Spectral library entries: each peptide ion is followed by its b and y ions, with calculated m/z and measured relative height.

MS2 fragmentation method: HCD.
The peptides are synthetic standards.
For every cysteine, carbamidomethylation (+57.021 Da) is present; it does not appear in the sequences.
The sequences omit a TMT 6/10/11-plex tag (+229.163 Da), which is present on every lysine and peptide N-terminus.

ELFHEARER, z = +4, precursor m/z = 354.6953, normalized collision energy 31
175.119 170 = y_1
266.154 220 = y_4++
266.472 180 = y_6+++
304.162 60 = y_2
315.495 20 = y_7+++
330.675 290 = y_5++
359.213 999 = b_1
378.716 20 = b_4++
399.204 729 = y_6++
443.237 60 = b_5++
472.297 559 = b_2
472.738 210 = y_7++
529.281 40 = y_8++
531.300 50 = y_4
619.365 140 = b_3
660.342 50 = y_5

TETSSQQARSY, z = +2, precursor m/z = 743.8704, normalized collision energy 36
269.113 400 = y_2
331.218 599 = b_1
460.260 799 = b_2
496.251 400 = y_4
561.308 599 = b_3
609.817 999 = b_9++
648.340 799 = b_4
653.333 200 = b_10++
839.401 200 = y_7
863.431 999 = b_6
926.433 400 = y_8
991.489 799 = b_7
1027.480 999 = y_9
1062.526 400 = b_8
1156.523 799 = y_10

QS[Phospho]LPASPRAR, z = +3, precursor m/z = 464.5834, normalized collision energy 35
175.119 340 = y_1
246.156 80 = y_2
250.159 300 = y_4++
293.675 160 = y_5++
329.193 50 = y_6++
358.229 250 = b_1
377.720 999 = y_7++
434.262 659 = y_8++
499.310 150 = y_4
525.227 40 = b_2
586.342 100 = y_5
609.316 10 = b_9++
638.311 40 = b_3
657.379 70 = y_6
754.432 140 = y_7
806.401 10 = b_5

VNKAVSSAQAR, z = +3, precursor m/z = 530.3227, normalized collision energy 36
175.119 819 = y_1
246.156 100 = y_2
329.239 300 = b_1
400.773 250 = b_3++
436.292 450 = b_4++
443.282 60 = b_2
445.252 80 = y_4
485.826 539 = b_5++
529.342 400 = b_6++
532.284 80 = y_5
572.858 519 = b_7++
573.843 999 = y_9++
608.377 669 = b_8++
619.316 440 = y_6
630.865 739 = y_10++
672.406 899 = b_9++
707.925 539 = b_10++
789.421 140 = y_8

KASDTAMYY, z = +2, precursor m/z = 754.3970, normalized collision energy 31
182.081 20 = y_1
345.145 120 = y_2
430.766 290 = b_4++
481.290 190 = b_5++
516.808 809 = b_6++
582.328 999 = b_7++
587.428 30 = b_1
658.465 20 = b_2
663.860 390 = b_8++
860.524 70 = b_4
961.572 60 = b_5
1032.609 180 = b_6
1163.649 190 = b_7
1326.713 10 = b_8

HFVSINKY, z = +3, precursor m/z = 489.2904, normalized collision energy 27
182.081 60 = y_1
184.118 10 = b_1++
257.652 150 = b_2++
307.187 180 = b_3++
350.703 370 = b_4++
367.229 260 = b_1
383.737 20 = y_4++
407.245 30 = b_5++
464.266 80 = b_6++
514.298 490 = b_2
539.339 350 = y_2
613.366 310 = b_3
642.895 50 = b_7++
653.382 999 = y_3
700.398 490 = b_4
766.466 170 = y_4
813.482 60 = b_5
853.498 440 = y_5
952.567 10 = y_6

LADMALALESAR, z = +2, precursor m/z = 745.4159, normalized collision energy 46
175.119 959 = y_1
246.156 150 = y_2
333.188 460 = y_3
343.254 450 = b_1
414.291 200 = b_2
462.231 70 = y_4
529.318 999 = b_3
575.315 50 = y_5
646.352 80 = y_6
660.359 490 = b_4
731.396 809 = b_5
759.436 50 = y_7
830.473 50 = y_8
844.480 260 = b_6
915.517 130 = b_7
961.514 170 = y_9
1028.601 10 = b_8
1076.541 10 = y_10
1147.578 20 = y_11

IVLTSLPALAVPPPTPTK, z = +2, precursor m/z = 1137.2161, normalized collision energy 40
343.254 490 = b_1
376.276 170 = y_1
442.323 569 = b_2
477.323 70 = y_2
555.407 460 = b_3
574.376 799 = y_3
656.454 440 = b_4
675.424 90 = y_4
743.486 679 = b_5
772.477 440 = y_5
856.570 490 = b_6
869.529 929 = y_6
953.623 20 = b_7
966.582 999 = y_7
1024.660 160 = b_8
1065.651 40 = y_8
1137.745 90 = b_9
1208.782 100 = b_10
1307.850 30 = b_11

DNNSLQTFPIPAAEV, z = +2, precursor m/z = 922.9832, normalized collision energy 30
318.166 70 = y_3
345.197 100 = b_1
389.203 20 = y_4
486.256 999 = y_5
573.283 20 = b_3
660.315 70 = b_4
696.393 100 = y_7
773.399 160 = b_5
843.461 50 = y_8
901.458 170 = b_6
1002.505 240 = b_7
1149.574 500 = b_8
1246.627 70 = b_9
1359.711 430 = b_10

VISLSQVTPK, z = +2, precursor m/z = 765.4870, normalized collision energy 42
329.239 779 = b_1
376.276 280 = y_1
442.323 340 = b_2
473.328 999 = y_2
529.355 410 = b_3
574.376 170 = y_3
642.439 160 = b_4
673.445 60 = y_4
729.471 160 = b_5
801.503 20 = y_5
857.529 150 = b_6
888.535 40 = y_6
956.598 80 = b_7
1057.646 30 = b_8
1088.651 20 = y_8
1201.735 10 = y_9

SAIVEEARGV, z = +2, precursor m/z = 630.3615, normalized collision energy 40
118.086 80 = y_1
175.108 130 = y_2
317.202 470 = b_1
331.209 90 = y_3
388.239 649 = b_2
402.246 999 = y_4
501.323 929 = b_3
531.289 360 = y_5
543.311 380 = b_8++
571.822 90 = b_9++
600.392 639 = b_4
660.331 160 = y_6
729.434 729 = b_5
759.400 190 = y_7
858.477 480 = b_6
872.484 150 = y_8
929.514 170 = b_7
943.521 210 = y_9

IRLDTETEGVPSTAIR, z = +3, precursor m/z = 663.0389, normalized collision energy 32
175.119 187 = y_1
322.690 375 = y_6++
364.237 749 = b_4++
479.282 187 = b_6++
529.806 62 = b_7++
547.320 125 = y_5
594.327 250 = b_8++
622.838 624 = b_9++
644.373 999 = y_6
672.372 562 = b_10++
800.462 187 = y_8
1030.553 62 = y_10
1244.668 125 = b_9
1260.643 125 = y_12
1343.737 62 = b_10

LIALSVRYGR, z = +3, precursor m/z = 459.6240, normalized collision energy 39
175.119 330 = y_1
232.140 110 = y_2
325.690 90 = y_5++
343.254 450 = b_1
369.206 70 = y_6++
395.204 350 = y_3
425.748 80 = y_7++
456.338 699 = b_2
461.267 200 = y_8++
491.834 90 = b_7++
517.809 380 = y_9++
527.375 999 = b_3
601.877 100 = b_9++
640.460 280 = b_4
727.492 150 = b_5
737.405 60 = y_6
850.489 50 = y_7
921.526 90 = y_8

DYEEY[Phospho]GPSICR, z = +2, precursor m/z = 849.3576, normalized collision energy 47
175.119 549 = y_1
335.150 240 = y_2
345.197 999 = b_1
448.234 60 = y_3
508.260 320 = b_2
632.318 100 = y_5
637.303 370 = b_3
689.340 100 = y_6
766.346 529 = b_4
932.370 40 = y_7
1009.375 100 = b_5
1066.397 110 = b_6